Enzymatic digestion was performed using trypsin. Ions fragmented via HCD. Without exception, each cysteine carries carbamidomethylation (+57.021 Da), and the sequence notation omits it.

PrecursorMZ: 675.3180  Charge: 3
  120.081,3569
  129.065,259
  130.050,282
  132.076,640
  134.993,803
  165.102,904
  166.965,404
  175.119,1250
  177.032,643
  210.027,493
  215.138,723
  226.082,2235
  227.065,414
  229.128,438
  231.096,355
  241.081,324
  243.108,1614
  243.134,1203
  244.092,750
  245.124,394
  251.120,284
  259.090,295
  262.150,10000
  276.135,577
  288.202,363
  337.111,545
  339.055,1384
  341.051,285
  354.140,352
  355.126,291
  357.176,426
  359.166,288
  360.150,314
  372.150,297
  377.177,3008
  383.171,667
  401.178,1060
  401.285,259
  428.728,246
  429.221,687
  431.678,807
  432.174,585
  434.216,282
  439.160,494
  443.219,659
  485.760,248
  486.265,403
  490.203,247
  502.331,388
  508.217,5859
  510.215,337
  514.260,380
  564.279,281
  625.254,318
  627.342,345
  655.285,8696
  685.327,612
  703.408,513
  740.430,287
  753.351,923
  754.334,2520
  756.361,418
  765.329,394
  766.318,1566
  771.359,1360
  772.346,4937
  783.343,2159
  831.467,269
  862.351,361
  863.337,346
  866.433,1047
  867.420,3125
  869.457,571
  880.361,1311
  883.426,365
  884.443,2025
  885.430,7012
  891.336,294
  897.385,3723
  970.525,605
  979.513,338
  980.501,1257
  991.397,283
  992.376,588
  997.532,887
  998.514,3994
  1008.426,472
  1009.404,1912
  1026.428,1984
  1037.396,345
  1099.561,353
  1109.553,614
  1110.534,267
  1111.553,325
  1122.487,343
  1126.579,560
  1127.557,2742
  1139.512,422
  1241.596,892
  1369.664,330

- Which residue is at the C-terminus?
  Arginine, i.e. R.

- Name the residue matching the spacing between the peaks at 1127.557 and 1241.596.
  A residue mass of 114.043, that of asparagine (N), matches the observed gap of 114.039.

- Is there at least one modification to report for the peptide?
  Yes, deamidation on Q2.

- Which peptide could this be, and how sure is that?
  {"EQ(+0.98)IREDILENQFMDSR": "confident, 99%"}

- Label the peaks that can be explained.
  imm F at 120.081, y_1 at 175.119, int(Q(+0.98)I-CO) at 215.138, int(EN-H2O) at 226.082, a_2 at 231.096, b_2-H2O at 241.081, int(NQ) at 243.108, int(Q(+0.98)I) at 243.134, int(EN) at 244.092, y_2-NH3 at 245.124, b_2 at 259.090, y_2 at 262.150, int(QF) at 276.135, int(ENQ-H2O) at 354.140, int(LEN) at 357.176, y_3-H2O at 359.166, y_3-NH3 at 360.150, int(ENQ) at 372.150, y_3 at 377.177, y_6-H2O(2+) at 383.171, int(RED) at 401.178, b_7-H2O(2+) at 434.216, b_7(2+) at 443.219, y_4-H2O at 490.203, y_4 at 508.217, int(IRED) at 514.260, b_9(2+) at 564.279, y_5 at 655.285, b_11(2+) at 685.327, b_6-H2O at 754.334, y_6-H2O at 765.329, y_6-NH3 at 766.318, b_6 at 772.346, y_6 at 783.343, b_7-H2O at 867.420, y_7-NH3 at 880.361, y_14(2+) at 883.426, b_7 at 885.430, y_7 at 897.385, b_8-H2O at 980.501, b_8 at 998.514, y_8-H2O at 1008.426, y_8-NH3 at 1009.404, y_8 at 1026.428, a_9 at 1099.561, b_9-H2O at 1109.553, b_9-NH3 at 1110.534, y_9-NH3 at 1122.487, b_9 at 1127.557, y_9 at 1139.512, b_10 at 1241.596, b_11 at 1369.664

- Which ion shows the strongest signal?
  m/z 262.150 = y_2; the last 2 residues (SR), charge 1+.

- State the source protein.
  Glutathione S-transferase Mu 2 (GSTM2, P28161), residues 93 to 108.